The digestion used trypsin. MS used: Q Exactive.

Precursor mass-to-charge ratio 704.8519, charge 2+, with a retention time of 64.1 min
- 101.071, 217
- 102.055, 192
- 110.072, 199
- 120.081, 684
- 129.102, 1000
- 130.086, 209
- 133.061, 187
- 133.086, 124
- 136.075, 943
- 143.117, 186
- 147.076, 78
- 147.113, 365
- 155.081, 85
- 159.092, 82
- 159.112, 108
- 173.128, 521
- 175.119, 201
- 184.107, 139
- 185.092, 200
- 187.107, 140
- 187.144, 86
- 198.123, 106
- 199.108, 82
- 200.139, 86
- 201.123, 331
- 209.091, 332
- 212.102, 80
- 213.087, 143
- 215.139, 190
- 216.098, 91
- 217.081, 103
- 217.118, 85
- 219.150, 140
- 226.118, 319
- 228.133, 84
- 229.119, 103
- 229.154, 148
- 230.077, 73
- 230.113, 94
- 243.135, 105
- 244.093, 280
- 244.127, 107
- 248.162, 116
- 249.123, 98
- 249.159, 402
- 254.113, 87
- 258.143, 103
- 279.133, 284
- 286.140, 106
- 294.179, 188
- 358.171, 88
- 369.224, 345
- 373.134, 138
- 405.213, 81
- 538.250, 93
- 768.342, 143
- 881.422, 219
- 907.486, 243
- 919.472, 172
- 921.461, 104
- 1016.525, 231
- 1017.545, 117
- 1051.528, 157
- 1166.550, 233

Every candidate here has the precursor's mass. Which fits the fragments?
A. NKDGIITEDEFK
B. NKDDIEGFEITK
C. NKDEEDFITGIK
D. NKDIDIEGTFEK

Best fit: A
b and y ions matched: 8 for A, 5 for B, 4 for C and 4 for D.

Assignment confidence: 0.99
Peak annotations:
imm E: 102.055
imm F: 120.081
y1-H2O+: 129.102
y1-NH3+: 130.086
y1+: 147.113
b2-NH3+: 226.118
int DGI: 286.140
y2+: 294.179
b3+: 358.171
y3-H2O+: 405.213
y4+: 538.250
y6+: 768.342
y7+: 881.422
y9+: 1051.528
y10+: 1166.550